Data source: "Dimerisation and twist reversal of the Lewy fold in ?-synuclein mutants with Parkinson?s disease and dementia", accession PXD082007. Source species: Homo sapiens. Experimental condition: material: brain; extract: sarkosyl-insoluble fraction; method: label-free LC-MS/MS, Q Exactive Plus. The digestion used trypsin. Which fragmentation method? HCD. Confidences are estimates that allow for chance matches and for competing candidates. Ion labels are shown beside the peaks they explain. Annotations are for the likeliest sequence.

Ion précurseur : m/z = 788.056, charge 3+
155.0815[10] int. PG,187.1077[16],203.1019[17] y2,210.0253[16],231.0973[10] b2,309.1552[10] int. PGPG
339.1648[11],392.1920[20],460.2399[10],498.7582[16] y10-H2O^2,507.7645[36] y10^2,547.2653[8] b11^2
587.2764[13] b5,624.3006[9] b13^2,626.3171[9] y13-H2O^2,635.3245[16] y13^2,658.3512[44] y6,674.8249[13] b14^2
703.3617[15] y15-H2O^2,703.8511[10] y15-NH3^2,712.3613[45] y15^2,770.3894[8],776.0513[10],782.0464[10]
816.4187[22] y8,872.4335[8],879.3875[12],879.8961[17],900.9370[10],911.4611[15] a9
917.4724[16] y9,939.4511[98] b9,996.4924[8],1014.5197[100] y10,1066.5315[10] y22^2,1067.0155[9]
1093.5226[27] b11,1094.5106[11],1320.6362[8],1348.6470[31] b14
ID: TEEARPSPAPGPGTPTGTPTRTPS
P(correct): 90%
Also possible: none
Modifications: none; Formula: C99H160N30O37; Theoretical neutral mass: 2361.1561 Da; Intensity explained: 77%; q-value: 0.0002; Species: Homo sapiens; Measured neutral mass: 2361.146 Da; Termini: one end was not made by the enzyme; Order not shown by the fragments: T1-E2, E3-R5, P6-A9, P10-G11, P12-G13, G17-T18, P19-T22, P23-S24